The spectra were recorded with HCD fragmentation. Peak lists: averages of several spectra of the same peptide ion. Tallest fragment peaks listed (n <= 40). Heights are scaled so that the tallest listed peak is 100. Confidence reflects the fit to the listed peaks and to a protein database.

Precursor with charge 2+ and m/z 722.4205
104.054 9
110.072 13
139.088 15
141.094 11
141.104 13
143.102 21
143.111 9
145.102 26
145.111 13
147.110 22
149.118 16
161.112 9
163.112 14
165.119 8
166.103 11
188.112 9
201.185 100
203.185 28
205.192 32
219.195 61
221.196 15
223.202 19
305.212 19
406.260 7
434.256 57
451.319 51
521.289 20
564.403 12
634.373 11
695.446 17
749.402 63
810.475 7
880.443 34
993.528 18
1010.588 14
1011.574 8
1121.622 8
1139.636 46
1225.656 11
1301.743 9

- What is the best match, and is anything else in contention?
  [+304.2054]-ESLDMIK[+304.2054] [0.99]

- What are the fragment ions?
  451.32 → y1 +K[+304.2054]
564.40 → y2 +I
695.45 → y3 +M
810.48 → y4 +D
1010.59 → y6 +SL
434.26 → b1 +[+304.2054]-E
521.29 → b2 +S
634.37 → b3 +L
749.40 → b4 +D
880.44 → b5 +M
993.53 → b6 +I
406.26 → a1
104.05 → immonium M
305.21 → intact tag
1011.57 → y6 13C

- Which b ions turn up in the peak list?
  b1, b2, b3, b4, b5 and b6.

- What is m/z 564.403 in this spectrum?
  The signal at m/z 564.403 is annotated y2: the last 2 residues (IK), charge 1+.

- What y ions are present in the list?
  y1, y2, y3, y4 and y6.